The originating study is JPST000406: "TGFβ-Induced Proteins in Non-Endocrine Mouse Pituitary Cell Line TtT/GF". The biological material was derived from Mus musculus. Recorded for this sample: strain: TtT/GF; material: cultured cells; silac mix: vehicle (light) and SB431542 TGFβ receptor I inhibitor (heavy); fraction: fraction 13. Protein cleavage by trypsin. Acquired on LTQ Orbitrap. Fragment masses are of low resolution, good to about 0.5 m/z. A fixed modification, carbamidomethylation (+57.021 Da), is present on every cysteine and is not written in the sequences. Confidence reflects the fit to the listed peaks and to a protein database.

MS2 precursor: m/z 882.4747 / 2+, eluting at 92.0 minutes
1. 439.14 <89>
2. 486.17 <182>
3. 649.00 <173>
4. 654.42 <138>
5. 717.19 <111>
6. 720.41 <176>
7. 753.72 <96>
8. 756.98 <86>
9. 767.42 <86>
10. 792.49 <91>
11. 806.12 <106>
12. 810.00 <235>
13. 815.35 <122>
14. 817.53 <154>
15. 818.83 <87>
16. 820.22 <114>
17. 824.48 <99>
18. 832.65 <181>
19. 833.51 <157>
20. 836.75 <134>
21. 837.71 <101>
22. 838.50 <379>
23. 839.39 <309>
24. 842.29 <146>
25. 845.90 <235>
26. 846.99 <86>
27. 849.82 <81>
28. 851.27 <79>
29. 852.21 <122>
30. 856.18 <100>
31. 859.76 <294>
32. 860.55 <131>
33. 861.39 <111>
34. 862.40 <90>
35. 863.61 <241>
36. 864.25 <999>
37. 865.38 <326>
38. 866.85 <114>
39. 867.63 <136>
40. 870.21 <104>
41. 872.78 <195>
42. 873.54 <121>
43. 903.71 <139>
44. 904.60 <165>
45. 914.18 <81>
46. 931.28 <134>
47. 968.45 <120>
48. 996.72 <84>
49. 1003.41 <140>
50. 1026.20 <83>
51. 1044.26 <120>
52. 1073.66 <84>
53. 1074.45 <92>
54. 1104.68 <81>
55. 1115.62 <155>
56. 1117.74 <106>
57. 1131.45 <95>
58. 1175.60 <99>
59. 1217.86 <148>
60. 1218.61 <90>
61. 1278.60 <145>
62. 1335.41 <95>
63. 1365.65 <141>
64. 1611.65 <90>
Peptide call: LMNETTAVALAYGIYK(+6.02) (confident, 99%)
Modifications: a heavy SILAC label on K16
Formula: C74[13C]6H128N18O24S
Mass error: +4.4 ppm
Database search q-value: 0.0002
Neutral mass: 1762.935 Da
Matched peaks:
  486.17 y4
  720.41 y6
  842.29 b8-18
  904.60 y8
  931.28 b9
  1003.41 y9
  1074.45 y10
  1115.62 b11
  1175.60 y11
  1278.60 b12
  1611.65 b15